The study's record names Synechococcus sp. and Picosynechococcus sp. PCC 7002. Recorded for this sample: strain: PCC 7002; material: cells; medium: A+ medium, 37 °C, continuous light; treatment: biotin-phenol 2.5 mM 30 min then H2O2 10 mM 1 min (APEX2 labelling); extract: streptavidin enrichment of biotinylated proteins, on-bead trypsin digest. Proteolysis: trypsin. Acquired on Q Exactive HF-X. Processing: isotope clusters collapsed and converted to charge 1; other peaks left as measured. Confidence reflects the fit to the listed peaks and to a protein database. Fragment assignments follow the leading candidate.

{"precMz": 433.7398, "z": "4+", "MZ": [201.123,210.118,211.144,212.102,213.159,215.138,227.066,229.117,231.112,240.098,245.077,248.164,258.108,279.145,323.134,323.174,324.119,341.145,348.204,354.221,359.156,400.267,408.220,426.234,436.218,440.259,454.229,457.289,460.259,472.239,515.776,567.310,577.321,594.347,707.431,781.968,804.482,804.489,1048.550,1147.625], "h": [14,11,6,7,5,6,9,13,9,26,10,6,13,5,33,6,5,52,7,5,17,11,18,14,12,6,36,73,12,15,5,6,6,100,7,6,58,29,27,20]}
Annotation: 400.267 = y3 +PKR | 457.289 = y4 +G | 594.347 = y5 +H | 707.431 = y6 +I | 354.221 = y6 2+ | 804.482 = y7 +P | 460.259 = y8 2+ +D | 1048.550 = y9 +E | 1147.625 = y10 +V | 258.108 = b2 +EQ | 359.156 = b3 +T | 472.239 = b4 +I | 440.259 = y4-NH3 | 577.321 = y5-NH3 | 515.776 = y9-H2O 2+ | 240.098 = b2-H2O | 341.145 = b3-H2O | 454.229 = b4-H2O | 567.310 = b5-H2O | 201.123 = internal VE-CO | 211.144 = internal PI | 213.159 = internal IV | 215.138 = internal TI | 227.066 = internal ED-H2O | 229.117 = internal VE | 245.077 = internal ED | 348.204 = internal PIH
Assignment: EQTIIVEDPIHGPKR
How sure: 0.99
Modifications: none | Molecular formula: C76H126N22O24 | Error: -0.8 ppm | Matched intensity: 78% | Bond coverage: 11 of 14 | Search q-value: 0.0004 | Stretches of unproven order: E1-Q2, P13-R15